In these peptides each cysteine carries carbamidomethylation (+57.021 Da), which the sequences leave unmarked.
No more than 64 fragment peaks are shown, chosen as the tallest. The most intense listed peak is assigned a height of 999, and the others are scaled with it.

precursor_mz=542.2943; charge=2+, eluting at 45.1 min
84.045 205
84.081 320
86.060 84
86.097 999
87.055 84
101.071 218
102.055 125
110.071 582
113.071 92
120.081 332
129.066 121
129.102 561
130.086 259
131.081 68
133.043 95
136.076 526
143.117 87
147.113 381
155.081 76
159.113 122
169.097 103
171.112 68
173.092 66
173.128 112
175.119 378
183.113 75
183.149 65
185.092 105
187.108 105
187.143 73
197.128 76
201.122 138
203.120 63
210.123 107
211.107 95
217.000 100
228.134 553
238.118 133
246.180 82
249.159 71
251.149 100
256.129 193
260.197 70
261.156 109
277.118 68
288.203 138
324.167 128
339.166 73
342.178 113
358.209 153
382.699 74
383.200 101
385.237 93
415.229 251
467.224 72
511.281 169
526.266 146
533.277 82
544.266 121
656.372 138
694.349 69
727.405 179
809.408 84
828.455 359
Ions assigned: 147.113 [y1 +K], 261.156 [y3 +GG], 358.209 [y4 +P], 415.229 [y5 +G], 656.372 [y7 +IQ], 727.405 [y8 +A], 828.455 [y9 +T], 256.129 [b2 +[Acetyl]-NV], 129.102 [y1-H2O], 130.086 [y1-NH3], 187.108 [y2-NH3], 526.266 [y6-NH3], 238.118 [b2-H2O], 339.166 [b3-H2O], 129.066 [a1], 228.134 [a2], 84.045 [immonium Q-NH3], 84.081 [immonium K-NH3], 86.097 [immonium L/I], 87.055 [immonium N], 101.071 [immonium Q]
Rank 1: [Acetyl]-NVTAIQGPGGK (80%) or other (20%)

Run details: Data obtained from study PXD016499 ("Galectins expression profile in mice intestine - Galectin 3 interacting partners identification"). The origin of the sample is Mus musculus. Proteins were digested with trypsin. Method used for fragmentation: HCD.